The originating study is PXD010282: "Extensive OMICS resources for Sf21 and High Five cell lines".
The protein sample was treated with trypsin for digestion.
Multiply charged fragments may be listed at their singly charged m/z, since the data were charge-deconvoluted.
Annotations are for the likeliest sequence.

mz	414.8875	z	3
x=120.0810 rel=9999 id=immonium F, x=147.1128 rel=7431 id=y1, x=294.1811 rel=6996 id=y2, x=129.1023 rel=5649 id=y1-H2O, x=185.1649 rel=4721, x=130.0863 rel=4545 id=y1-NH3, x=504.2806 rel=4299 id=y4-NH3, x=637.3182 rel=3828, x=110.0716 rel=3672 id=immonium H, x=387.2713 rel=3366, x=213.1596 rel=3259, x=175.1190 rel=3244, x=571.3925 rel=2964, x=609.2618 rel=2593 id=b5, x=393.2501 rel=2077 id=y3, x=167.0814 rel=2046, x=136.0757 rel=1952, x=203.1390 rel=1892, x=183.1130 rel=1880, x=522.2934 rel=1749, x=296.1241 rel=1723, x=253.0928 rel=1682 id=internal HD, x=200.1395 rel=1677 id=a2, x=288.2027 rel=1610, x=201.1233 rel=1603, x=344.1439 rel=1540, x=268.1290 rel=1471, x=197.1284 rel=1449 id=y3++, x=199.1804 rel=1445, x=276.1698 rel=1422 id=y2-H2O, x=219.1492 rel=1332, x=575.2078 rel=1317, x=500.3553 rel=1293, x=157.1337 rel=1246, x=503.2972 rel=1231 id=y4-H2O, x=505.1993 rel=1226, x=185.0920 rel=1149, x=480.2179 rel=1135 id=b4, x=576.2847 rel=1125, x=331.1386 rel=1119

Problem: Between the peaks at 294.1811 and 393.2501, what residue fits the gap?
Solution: Difference 99.0690, in line with valine (V) (residue mass 99.0684).

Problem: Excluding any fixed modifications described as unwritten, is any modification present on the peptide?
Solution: None to report.

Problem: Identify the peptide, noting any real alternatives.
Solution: {"NLHDEIQVFK": 0.99}